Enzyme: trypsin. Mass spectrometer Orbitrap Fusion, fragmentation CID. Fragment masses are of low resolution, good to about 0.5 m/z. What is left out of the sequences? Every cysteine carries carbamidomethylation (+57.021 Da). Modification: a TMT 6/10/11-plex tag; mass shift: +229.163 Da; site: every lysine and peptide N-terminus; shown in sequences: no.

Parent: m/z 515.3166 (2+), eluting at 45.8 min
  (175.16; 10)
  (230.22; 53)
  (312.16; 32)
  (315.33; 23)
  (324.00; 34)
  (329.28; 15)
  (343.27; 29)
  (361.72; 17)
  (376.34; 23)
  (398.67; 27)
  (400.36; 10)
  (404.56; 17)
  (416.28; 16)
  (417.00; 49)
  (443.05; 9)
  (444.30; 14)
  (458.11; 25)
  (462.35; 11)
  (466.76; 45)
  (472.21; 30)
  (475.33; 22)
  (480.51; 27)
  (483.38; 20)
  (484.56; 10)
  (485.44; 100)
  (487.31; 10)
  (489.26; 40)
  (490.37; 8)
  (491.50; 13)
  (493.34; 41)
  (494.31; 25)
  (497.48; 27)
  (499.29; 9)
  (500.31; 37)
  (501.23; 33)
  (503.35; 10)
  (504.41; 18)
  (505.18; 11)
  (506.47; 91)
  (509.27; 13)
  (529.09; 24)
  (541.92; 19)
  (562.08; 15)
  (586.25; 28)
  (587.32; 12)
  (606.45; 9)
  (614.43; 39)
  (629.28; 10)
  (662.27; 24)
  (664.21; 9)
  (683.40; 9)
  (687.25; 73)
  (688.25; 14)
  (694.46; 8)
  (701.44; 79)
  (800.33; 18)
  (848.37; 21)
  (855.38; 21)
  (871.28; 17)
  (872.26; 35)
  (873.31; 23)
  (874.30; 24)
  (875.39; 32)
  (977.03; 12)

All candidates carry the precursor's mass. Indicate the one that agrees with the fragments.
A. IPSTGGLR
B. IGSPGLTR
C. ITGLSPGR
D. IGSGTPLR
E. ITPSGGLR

ITGLSPGR, option C. b and y ions matched in the spectrum: 5 for A, 7 for B, 12 for C, 7 for D and 7 for E.

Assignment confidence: firm, 99%
Interpreted peaks: [(506.47, "p-H2O++"), (701.44, "b5+"), (687.25, "y7+"), (614.43, "b4+"), (343.27, "b1+"), (586.25, "y6+"), (529.09, "y5+"), (315.33, "a1+"), (855.38, "b7+"), (483.38, "b3-H2O+"), (416.28, "y4+ or a2+"), (329.28, "y3+"), (444.30, "b2+"), (688.25, "y7+ M+1"), (587.32, "y6+ M+1"), (175.16, "y1+"), (683.40, "b5-H2O+")]